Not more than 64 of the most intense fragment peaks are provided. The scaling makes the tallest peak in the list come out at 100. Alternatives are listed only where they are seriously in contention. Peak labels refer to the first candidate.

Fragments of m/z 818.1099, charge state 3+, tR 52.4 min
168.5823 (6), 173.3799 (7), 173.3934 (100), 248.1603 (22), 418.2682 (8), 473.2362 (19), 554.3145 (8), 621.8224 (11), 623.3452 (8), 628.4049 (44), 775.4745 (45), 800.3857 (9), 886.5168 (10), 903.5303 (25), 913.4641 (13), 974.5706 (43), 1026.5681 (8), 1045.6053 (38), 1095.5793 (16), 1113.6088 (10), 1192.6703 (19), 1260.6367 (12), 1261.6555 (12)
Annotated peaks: 248.1603 -> y2, 418.2682 -> y4, 628.4049 -> y6, 775.4745 -> y7, 903.5303 -> y8, 974.5706 -> y9, 1045.6053 -> y10, 1192.6703 -> y11, 473.2362 -> b5, 800.3857 -> b8, 913.4641 -> b9, 1260.6367 -> b12, 886.5168 -> y8-NH3, 1095.5793 -> b11-H2O
Leading candidate: VSSAQPTELLSFFAAQFPIAVTK
Match confidence: 99%
Mods: none; Molecular formula: C115H178N26O33; Precursor mass error: +1.2 ppm; Matched intensity: 66%; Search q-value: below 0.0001; Termini: one end was not made by the enzyme; Order not shown by the fragments: V1-Q5, P6-E8, L10-F12, P18-I19, A20-V21, T22-K23

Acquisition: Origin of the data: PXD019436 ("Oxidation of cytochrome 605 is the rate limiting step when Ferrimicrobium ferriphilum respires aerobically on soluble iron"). Material from Ferrimicrobium acidiphilum DSM 19497 was analysed. Sample conditions: run type: fraction series; strain: DSM 19497; material: cells; fraction: basic reverse phase fraction 08. Digestion: trypsin. Spectra from Orbitrap Fusion, fragmentation method HCD.